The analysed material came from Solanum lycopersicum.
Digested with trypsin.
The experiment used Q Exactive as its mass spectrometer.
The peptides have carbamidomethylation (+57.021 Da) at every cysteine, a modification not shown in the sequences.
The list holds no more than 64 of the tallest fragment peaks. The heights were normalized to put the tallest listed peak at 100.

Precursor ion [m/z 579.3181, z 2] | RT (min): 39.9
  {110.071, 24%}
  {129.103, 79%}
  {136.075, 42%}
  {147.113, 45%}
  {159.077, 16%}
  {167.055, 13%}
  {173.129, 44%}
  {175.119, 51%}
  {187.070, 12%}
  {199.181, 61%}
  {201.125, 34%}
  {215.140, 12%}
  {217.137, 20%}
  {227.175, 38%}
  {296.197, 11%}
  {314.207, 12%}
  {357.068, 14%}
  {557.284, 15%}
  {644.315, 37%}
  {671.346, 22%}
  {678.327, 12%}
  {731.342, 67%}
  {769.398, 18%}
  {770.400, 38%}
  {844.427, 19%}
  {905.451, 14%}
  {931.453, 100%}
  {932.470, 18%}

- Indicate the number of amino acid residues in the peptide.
  11 residues.

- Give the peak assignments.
  931.453 y9, 731.342 y7, 199.181 a2, 175.119 y1, 173.129 int(LS-CO), 227.175 b2, 644.315 y6, 201.125 int(LS), 110.071 immonium H, 844.427 y8, 557.284 y5, 314.207 b3, 296.197 b3-H2O

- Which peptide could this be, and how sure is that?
  LLSLSSGSTHR (confidence 99%)

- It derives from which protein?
  TBCC domain-containing protein 1 (LOC101261178, A0A3Q7JFF5), residues 56 to 66.

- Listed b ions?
  b2 and b3.